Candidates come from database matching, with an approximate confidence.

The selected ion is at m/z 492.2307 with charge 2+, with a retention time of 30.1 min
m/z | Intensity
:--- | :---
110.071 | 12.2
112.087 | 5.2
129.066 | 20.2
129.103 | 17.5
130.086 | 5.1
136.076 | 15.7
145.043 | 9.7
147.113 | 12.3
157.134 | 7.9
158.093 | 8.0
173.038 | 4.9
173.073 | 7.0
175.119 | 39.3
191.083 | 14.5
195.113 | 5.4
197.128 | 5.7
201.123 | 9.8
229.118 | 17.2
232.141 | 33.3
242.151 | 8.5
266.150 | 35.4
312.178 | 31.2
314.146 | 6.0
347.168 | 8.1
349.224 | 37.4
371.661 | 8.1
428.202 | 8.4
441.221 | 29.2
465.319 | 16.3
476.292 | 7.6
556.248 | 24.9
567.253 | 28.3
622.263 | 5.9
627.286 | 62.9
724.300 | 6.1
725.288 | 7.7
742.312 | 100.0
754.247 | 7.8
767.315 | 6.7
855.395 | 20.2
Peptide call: GALDADEHR, probability 99%
Mods: none
Calculated monoisotopic mass: 982.4468 Da
Mass error: +0.0 ppm
Explained intensity: 59%
Protein: protein disulfide-isomerase (A0A8R1WL22)
Residues: 78-86
Species: Bombyx mori
Measured neutral mass: 982.447 Da
Peptide ends: one end was not made by the enzyme
Residues whose order the peaks leave open: G1-A2
Peak identities:
110.071,imm. H
112.087,imm. R-NH3
129.066,b2
158.093,y1-NH3
175.119,y1
201.123,int. LD-CO
229.118,int. LD
242.151,b3
312.178,y2
314.146,y5^2
371.661,y6^2
428.202,y7^2
441.221,y3
556.248,y4
627.286,y5
724.300,y6-H2O
725.288,y6-NH3
742.312,y6
855.395,y7

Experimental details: The biological material was derived from Bombyx mori. Sample conditions: material: whole animal; time: egg, freshly laid (white); stage: egg. The protease here was trypsin. Acquisition: HCD on Orbitrap Exploris 480.